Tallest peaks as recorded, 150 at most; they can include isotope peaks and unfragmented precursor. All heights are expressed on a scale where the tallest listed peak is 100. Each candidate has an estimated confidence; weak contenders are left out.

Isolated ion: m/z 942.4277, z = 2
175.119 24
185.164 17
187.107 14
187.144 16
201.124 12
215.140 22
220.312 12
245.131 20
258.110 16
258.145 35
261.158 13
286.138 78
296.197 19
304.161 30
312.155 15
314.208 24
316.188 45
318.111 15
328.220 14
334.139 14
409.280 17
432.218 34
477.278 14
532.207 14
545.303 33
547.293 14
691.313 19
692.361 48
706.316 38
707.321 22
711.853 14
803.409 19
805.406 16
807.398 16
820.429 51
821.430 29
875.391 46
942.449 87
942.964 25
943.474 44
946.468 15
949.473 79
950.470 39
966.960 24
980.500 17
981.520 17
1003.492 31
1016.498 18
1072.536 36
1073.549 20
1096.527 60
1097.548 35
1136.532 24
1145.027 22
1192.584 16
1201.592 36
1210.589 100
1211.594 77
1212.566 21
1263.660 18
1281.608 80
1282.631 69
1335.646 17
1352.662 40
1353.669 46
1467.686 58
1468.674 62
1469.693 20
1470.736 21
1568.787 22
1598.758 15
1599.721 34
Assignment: DGIMDAANFEQFLQER, 99%
Modified residues: none
Calculated mass: 1882.8520 Da
Explained intensity: 48%
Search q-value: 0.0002
Protein match: Large ribosomal subunit protein eL22 (Rpl22, A0A3L7IA10)
Residues: 31-46
Species: Cricetulus griseus
Observed mass: 1882.841 Da
Peptide ends: one end was not made by the enzyme
Residues the ladder does not order: D1-I3
Ions assigned:
m/z 175.119: y1+
m/z 245.131: internal-IM
m/z 258.110: internal-EQ
m/z 258.145: a3+
m/z 261.158: internal-FL
m/z 286.138: b3+
m/z 304.161: y2+
m/z 318.111: internal-MDA
m/z 432.218: y3+
m/z 532.207: b5+
m/z 545.303: y4+
m/z 692.361: y5+
m/z 803.409: y6-NH3+
m/z 820.429: y6+
m/z 821.430: y6+ M+1
m/z 949.473: y7+
m/z 950.470: y7+ M+1
m/z 1096.527: y8+
m/z 1192.584: y9-H2O+
m/z 1210.589: y9+
m/z 1211.594: y9+ M+1
m/z 1281.608: y10+
m/z 1335.646: y11-NH3+
m/z 1352.662: y11+
m/z 1353.669: y11+ M+1
m/z 1467.686: y12+

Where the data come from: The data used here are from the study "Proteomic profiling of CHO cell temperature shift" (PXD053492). The sample comes from Cricetulus griseus. Sample conditions: strain: CHO-K1 (monoclonal antibody producing); material: cells; medium: SFM-II; treatment: 37 °C (no shift). Digested with trypsin. Precursors were fragmented using HCD; instrument: Orbitrap Eclipse.